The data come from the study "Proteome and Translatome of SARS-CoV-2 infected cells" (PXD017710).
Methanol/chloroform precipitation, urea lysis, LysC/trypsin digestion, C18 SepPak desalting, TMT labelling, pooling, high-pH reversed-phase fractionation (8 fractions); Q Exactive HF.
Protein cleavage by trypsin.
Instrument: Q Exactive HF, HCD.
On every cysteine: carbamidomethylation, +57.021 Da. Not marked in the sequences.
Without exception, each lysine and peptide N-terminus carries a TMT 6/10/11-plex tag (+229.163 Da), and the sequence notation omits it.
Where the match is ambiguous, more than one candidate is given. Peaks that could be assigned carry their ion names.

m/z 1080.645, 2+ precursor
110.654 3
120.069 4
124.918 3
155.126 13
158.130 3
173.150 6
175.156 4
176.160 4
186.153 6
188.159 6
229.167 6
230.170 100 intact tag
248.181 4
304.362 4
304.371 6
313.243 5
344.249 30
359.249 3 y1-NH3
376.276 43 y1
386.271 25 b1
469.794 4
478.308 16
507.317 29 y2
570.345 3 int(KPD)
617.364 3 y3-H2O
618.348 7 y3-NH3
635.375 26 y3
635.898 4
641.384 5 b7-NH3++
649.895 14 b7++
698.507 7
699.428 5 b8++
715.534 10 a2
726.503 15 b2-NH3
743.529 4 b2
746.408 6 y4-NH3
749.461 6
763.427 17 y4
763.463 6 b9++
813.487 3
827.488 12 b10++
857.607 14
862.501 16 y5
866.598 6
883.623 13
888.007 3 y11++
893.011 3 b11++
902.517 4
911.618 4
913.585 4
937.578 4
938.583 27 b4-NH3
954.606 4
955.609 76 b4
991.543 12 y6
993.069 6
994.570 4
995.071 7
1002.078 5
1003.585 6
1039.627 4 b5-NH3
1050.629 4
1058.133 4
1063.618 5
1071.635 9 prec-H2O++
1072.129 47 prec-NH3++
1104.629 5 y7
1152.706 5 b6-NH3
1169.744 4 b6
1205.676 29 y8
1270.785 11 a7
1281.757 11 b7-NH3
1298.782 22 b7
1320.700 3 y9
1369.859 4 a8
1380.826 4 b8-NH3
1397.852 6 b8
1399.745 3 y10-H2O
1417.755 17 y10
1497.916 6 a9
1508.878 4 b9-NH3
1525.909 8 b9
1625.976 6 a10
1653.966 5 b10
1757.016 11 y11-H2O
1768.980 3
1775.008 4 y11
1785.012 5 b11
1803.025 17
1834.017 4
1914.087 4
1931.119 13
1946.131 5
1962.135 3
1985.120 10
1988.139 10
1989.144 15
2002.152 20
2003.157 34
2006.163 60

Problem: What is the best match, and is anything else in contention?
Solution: RKPDTIEVQQMK, probability 0.99

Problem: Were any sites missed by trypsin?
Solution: Yes, 1: after R1.

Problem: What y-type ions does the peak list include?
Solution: y1, y2, y3, y4, y5, y6, y7, y8, y9, y10 and y11.